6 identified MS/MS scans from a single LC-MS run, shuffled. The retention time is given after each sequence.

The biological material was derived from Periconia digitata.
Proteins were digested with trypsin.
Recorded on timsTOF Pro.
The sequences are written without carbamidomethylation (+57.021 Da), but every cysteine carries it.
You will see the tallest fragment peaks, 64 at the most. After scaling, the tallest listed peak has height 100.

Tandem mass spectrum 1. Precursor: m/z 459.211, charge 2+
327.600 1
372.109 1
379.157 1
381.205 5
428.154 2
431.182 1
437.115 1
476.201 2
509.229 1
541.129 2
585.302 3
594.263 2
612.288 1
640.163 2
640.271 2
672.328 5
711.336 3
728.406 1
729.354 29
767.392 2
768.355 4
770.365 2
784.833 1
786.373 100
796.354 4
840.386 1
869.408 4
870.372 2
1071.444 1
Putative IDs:
1) MGGSGFSFK | very strong
What each peak is:
327.600 1 (n/a)
372.109 1 (n/a)
379.157 1 (n/a)
381.205 5 (n/a)
428.154 2 (n/a)
431.182 1 (n/a)
437.115 1 (n/a)
476.201 2 (n/a)
509.229 1 (n/a)
541.129 2 (n/a)
585.302 3 (y5)
594.263 2 (n/a)
612.288 1 (n/a)
640.163 2 (n/a)
640.271 2 (n/a)
672.328 5 (y6)
711.336 3 (y7-H2O)
728.406 1 (n/a)
729.354 29 (y7)
767.392 2 (n/a)
768.355 4 (y8-H2O)
770.365 2 (n/a)
784.833 1 (n/a)
786.373 100 (y8)
796.354 4 (n/a)
840.386 1 (n/a)
869.408 4 (n/a)
870.372 2 (n/a)
1071.444 1 (n/a)
Elution time: 19.2 minutes

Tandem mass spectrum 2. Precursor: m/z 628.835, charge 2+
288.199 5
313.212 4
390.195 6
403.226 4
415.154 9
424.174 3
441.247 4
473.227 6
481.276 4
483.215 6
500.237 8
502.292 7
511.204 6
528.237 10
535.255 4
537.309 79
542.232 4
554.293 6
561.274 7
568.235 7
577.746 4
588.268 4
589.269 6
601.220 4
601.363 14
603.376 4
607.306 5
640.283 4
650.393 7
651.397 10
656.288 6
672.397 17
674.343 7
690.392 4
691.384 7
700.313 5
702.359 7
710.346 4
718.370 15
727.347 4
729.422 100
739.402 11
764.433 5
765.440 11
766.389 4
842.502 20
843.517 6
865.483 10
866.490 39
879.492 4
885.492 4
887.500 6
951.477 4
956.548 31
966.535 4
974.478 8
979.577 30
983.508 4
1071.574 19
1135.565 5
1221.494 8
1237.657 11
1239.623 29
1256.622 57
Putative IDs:
1) NADNLGAVVDLR | very strong
What each peak is:
288.199 5 (y2)
313.212 4 (n/a)
390.195 6 (n/a)
403.226 4 (y3)
415.154 9 (b4)
424.174 3 (n/a)
441.247 4 (n/a)
473.227 6 (n/a)
481.276 4 (n/a)
483.215 6 (n/a)
500.237 8 (n/a)
502.292 7 (y4)
511.204 6 (b5-NH3)
528.237 10 (b5)
535.255 4 (n/a)
537.309 79 (n/a)
542.232 4 (n/a)
554.293 6 (n/a)
561.274 7 (n/a)
568.235 7 (b6-NH3)
577.746 4 (n/a)
588.268 4 (n/a)
589.269 6 (n/a)
601.220 4 (n/a)
601.363 14 (y5)
603.376 4 (n/a)
607.306 5 (n/a)
640.283 4 (n/a)
650.393 7 (n/a)
651.397 10 (n/a)
656.288 6 (b7)
672.397 17 (y6)
674.343 7 (n/a)
690.392 4 (n/a)
691.384 7 (n/a)
700.313 5 (n/a)
702.359 7 (n/a)
710.346 4 (n/a)
718.370 15 (n/a)
727.347 4 (n/a)
729.422 100 (y7)
739.402 11 (n/a)
764.433 5 (n/a)
765.440 11 (n/a)
766.389 4 (n/a)
842.502 20 (y8)
843.517 6 (n/a)
865.483 10 (n/a)
866.490 39 (n/a)
879.492 4 (n/a)
885.492 4 (n/a)
887.500 6 (n/a)
951.477 4 (n/a)
956.548 31 (y9)
966.535 4 (n/a)
974.478 8 (n/a)
979.577 30 (n/a)
983.508 4 (n/a)
1071.574 19 (y10)
1135.565 5 (n/a)
1221.494 8 (n/a)
1237.657 11 (n/a)
1239.623 29 (n/a)
1256.622 57 (n/a)
Elution time: 28.8 minutes

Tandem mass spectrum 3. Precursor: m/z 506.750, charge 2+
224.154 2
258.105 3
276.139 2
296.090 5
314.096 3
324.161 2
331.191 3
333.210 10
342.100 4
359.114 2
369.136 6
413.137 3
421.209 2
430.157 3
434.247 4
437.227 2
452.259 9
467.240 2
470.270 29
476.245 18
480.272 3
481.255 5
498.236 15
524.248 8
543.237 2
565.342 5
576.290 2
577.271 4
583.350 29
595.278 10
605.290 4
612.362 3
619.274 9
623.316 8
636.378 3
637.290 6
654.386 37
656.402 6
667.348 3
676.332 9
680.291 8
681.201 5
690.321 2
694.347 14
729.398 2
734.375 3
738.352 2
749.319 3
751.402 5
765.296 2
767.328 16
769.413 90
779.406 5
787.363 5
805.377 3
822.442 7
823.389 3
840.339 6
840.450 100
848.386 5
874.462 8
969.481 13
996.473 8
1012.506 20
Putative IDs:
1) [Carbamyl]-EADAIHSVK | strong
What each peak is:
224.154 2 (n/a)
258.105 3 (internal-ADA)
276.139 2 (n/a)
296.090 5 (n/a)
314.096 3 (n/a)
324.161 2 (internal-HSV)
331.191 3 (n/a)
333.210 10 (y3)
342.100 4 (n/a)
359.114 2 (b3)
369.136 6 (n/a)
413.137 3 (n/a)
421.209 2 (n/a)
430.157 3 (b4)
434.247 4 (n/a)
437.227 2 (n/a)
452.259 9 (y4-H2O)
467.240 2 (n/a)
470.270 29 (y4)
476.245 18 (n/a)
480.272 3 (n/a)
481.255 5 (n/a)
498.236 15 (precursor-NH3^2)
524.248 8 (n/a)
543.237 2 (b5)
565.342 5 (y5-H2O)
576.290 2 (n/a)
577.271 4 (n/a)
583.350 29 (y5)
595.278 10 (n/a)
605.290 4 (n/a)
612.362 3 (n/a)
619.274 9 (n/a)
623.316 8 (n/a)
636.378 3 (y6-H2O)
637.290 6 (n/a)
654.386 37 (y6)
656.402 6 (n/a)
667.348 3 (n/a)
676.332 9 (n/a)
680.291 8 (b6)
681.201 5 (n/a)
690.321 2 (n/a)
694.347 14 (n/a)
729.398 2 (n/a)
734.375 3 (n/a)
738.352 2 (n/a)
749.319 3 (b7-H2O)
751.402 5 (y7-H2O)
765.296 2 (n/a)
767.328 16 (b7)
769.413 90 (y7)
779.406 5 (n/a)
787.363 5 (n/a)
805.377 3 (n/a)
822.442 7 (y8-H2O)
823.389 3 (n/a)
840.339 6 (n/a)
840.450 100 (y8)
848.386 5 (b8-H2O)
874.462 8 (n/a)
969.481 13 (n/a)
996.473 8 (n/a)
1012.506 20 (n/a)
Elution time: 13.0 minutes

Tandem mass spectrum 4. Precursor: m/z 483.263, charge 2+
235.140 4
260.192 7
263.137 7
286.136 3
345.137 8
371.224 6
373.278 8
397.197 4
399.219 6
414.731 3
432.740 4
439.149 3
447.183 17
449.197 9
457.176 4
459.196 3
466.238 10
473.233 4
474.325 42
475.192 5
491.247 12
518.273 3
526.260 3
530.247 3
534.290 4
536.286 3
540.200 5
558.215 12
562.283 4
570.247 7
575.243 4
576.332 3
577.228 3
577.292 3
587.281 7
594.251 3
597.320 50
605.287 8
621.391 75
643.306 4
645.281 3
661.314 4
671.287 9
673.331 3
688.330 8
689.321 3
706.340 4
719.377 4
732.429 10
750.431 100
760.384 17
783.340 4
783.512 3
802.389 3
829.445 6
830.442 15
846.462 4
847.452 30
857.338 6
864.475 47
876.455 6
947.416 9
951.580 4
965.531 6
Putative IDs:
1) TNEFTLIK | very strong
What each peak is:
235.140 4 (n/a)
260.192 7 (y2)
263.137 7 (n/a)
286.136 3 (n/a)
345.137 8 (b3)
371.224 6 (n/a)
373.278 8 (y3)
397.197 4 (n/a)
399.219 6 (n/a)
414.731 3 (n/a)
432.740 4 (y7^2)
439.149 3 (n/a)
447.183 17 (n/a)
449.197 9 (n/a)
457.176 4 (n/a)
459.196 3 (n/a)
466.238 10 (n/a)
473.233 4 (n/a)
474.325 42 (y4)
475.192 5 (n/a)
491.247 12 (internal-EFTL)
518.273 3 (n/a)
526.260 3 (n/a)
530.247 3 (n/a)
534.290 4 (n/a)
536.286 3 (n/a)
540.200 5 (n/a)
558.215 12 (n/a)
562.283 4 (n/a)
570.247 7 (n/a)
575.243 4 (b5-H2O)
576.332 3 (n/a)
577.228 3 (n/a)
577.292 3 (n/a)
587.281 7 (n/a)
594.251 3 (n/a)
597.320 50 (n/a)
605.287 8 (n/a)
621.391 75 (y5)
643.306 4 (n/a)
645.281 3 (n/a)
661.314 4 (n/a)
671.287 9 (n/a)
673.331 3 (n/a)
688.330 8 (b6-H2O)
689.321 3 (n/a)
706.340 4 (b6)
719.377 4 (n/a)
732.429 10 (y6-H2O)
750.431 100 (y6)
760.384 17 (n/a)
783.340 4 (n/a)
783.512 3 (n/a)
802.389 3 (b7-NH3)
829.445 6 (n/a)
830.442 15 (n/a)
846.462 4 (y7-H2O)
847.452 30 (y7-NH3)
857.338 6 (n/a)
864.475 47 (y7)
876.455 6 (n/a)
947.416 9 (n/a)
951.580 4 (n/a)
965.531 6 (n/a)
Elution time: 24.9 minutes

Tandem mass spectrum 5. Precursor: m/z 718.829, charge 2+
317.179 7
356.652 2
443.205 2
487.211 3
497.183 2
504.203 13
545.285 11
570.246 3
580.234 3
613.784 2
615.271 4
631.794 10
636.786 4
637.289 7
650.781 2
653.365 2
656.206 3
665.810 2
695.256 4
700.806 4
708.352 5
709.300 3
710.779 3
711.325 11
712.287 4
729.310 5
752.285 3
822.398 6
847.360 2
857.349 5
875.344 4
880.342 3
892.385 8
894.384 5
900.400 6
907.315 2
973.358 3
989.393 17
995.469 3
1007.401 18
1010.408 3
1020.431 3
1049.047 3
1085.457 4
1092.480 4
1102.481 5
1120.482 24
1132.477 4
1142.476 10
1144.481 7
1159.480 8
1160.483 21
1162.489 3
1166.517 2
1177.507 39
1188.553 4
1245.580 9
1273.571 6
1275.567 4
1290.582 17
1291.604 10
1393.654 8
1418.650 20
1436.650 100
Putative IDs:
1) QKDDGANYDIGLQ | very strong
What each peak is:
317.179 7 (y3)
356.652 2 (n/a)
443.205 2 (n/a)
487.211 3 (b4)
497.183 2 (n/a)
504.203 13 (b9^2)
545.285 11 (y5)
570.246 3 (n/a)
580.234 3 (n/a)
613.784 2 (n/a)
615.271 4 (b6)
631.794 10 (n/a)
636.786 4 (b12-H2O^2)
637.289 7 (b12-NH3^2)
650.781 2 (n/a)
653.365 2 (n/a)
656.206 3 (n/a)
665.810 2 (n/a)
695.256 4 (n/a)
700.806 4 (n/a)
708.352 5 (y6)
709.300 3 (n/a)
710.779 3 (n/a)
711.325 11 (n/a)
712.287 4 (b7-NH3)
729.310 5 (b7)
752.285 3 (n/a)
822.398 6 (y7)
847.360 2 (n/a)
857.349 5 (n/a)
875.344 4 (b8-NH3)
880.342 3 (n/a)
892.385 8 (b8)
894.384 5 (n/a)
900.400 6 (n/a)
907.315 2 (n/a)
973.358 3 (n/a)
989.393 17 (b9-H2O)
995.469 3 (n/a)
1007.401 18 (b9)
1010.408 3 (n/a)
1020.431 3 (n/a)
1049.047 3 (n/a)
1085.457 4 (n/a)
1092.480 4 (a10)
1102.481 5 (b10-H2O)
1120.482 24 (b10)
1132.477 4 (n/a)
1142.476 10 (n/a)
1144.481 7 (n/a)
1159.480 8 (b11-H2O)
1160.483 21 (b11-NH3)
1162.489 3 (y11-H2O)
1166.517 2 (n/a)
1177.507 39 (b11)
1188.553 4 (n/a)
1245.580 9 (n/a)
1273.571 6 (b12-NH3)
1275.567 4 (n/a)
1290.582 17 (b12)
1291.604 10 (n/a)
1393.654 8 (n/a)
1418.650 20 (n/a)
1436.650 100 (precursor)
Elution time: 22.5 minutes

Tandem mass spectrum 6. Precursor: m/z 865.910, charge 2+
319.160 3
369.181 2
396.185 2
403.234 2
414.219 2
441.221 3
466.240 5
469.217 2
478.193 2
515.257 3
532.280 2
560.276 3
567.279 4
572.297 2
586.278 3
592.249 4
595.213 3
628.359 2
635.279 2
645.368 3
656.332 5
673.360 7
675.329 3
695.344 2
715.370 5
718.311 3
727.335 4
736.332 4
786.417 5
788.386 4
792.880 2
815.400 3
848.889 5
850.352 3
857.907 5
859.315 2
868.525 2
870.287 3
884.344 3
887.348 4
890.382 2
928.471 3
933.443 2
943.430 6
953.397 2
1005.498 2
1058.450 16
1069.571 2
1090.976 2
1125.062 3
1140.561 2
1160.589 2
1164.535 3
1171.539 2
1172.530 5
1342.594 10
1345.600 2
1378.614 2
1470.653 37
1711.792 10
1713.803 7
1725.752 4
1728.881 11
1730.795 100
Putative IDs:
1) FLQGNIDNDFTFSGR | very strong
What each peak is:
319.160 3 (n/a)
369.181 2 (n/a)
396.185 2 (n/a)
403.234 2 (n/a)
414.219 2 (n/a)
441.221 3 (n/a)
466.240 5 (y4)
469.217 2 (n/a)
478.193 2 (internal-NDFT)
515.257 3 (n/a)
532.280 2 (n/a)
560.276 3 (b5)
567.279 4 (y5)
572.297 2 (n/a)
586.278 3 (y10^2)
592.249 4 (n/a)
595.213 3 (n/a)
628.359 2 (n/a)
635.279 2 (n/a)
645.368 3 (a6)
656.332 5 (b6-NH3)
673.360 7 (b6)
675.329 3 (n/a)
695.344 2 (n/a)
715.370 5 (n/a)
718.311 3 (n/a)
727.335 4 (y13-NH3^2)
736.332 4 (n/a)
786.417 5 (n/a)
788.386 4 (b7)
792.880 2 (n/a)
815.400 3 (n/a)
848.889 5 (n/a)
850.352 3 (n/a)
857.907 5 (n/a)
859.315 2 (n/a)
868.525 2 (n/a)
870.287 3 (n/a)
884.344 3 (n/a)
887.348 4 (n/a)
890.382 2 (n/a)
928.471 3 (n/a)
933.443 2 (n/a)
943.430 6 (y8)
953.397 2 (n/a)
1005.498 2 (n/a)
1058.450 16 (y9)
1069.571 2 (n/a)
1090.976 2 (n/a)
1125.062 3 (n/a)
1140.561 2 (n/a)
1160.589 2 (n/a)
1164.535 3 (b10)
1171.539 2 (y10)
1172.530 5 (n/a)
1342.594 10 (y12)
1345.600 2 (n/a)
1378.614 2 (n/a)
1470.653 37 (y13)
1711.792 10 (n/a)
1713.803 7 (n/a)
1725.752 4 (n/a)
1728.881 11 (n/a)
1730.795 100 (precursor)
Elution time: 32.9 minutes